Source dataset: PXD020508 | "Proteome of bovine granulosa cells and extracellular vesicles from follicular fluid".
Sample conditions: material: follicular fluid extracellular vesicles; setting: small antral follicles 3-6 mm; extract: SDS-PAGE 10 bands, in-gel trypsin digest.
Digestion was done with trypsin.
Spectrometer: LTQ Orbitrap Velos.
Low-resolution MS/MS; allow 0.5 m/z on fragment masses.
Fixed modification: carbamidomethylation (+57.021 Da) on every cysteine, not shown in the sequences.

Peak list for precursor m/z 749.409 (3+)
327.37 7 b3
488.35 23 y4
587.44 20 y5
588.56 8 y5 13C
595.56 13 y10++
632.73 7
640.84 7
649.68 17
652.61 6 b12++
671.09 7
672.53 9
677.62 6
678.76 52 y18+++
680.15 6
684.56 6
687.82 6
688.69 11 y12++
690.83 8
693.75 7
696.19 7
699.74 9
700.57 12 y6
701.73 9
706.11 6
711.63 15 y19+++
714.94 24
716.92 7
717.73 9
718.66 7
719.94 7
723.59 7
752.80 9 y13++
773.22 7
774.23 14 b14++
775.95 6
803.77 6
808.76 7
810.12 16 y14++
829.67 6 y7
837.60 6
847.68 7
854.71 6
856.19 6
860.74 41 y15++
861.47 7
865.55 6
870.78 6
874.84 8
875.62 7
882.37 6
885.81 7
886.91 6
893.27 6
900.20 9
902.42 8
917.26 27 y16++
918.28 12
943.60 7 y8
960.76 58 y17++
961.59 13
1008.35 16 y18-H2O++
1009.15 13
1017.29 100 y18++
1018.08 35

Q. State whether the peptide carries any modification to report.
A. No.

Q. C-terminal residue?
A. It is arginine (R).

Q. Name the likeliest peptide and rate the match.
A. NVLSLTDKGEVFNELVGKQR [near certain, 99%]

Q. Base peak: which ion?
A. m/z 1017.29, ion y18++, the last 18 residues (LSLTDKGEVFNELVGKQR), charge 2+.

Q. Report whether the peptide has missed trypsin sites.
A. 2, C-terminal to K8 and K18.

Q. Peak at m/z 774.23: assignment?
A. Ion b14++ is the peak at m/z 774.23: the first 14 residues (NVLSLTDKGEVFNE), charge 2+.

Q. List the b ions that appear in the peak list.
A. b3, b12 and b14.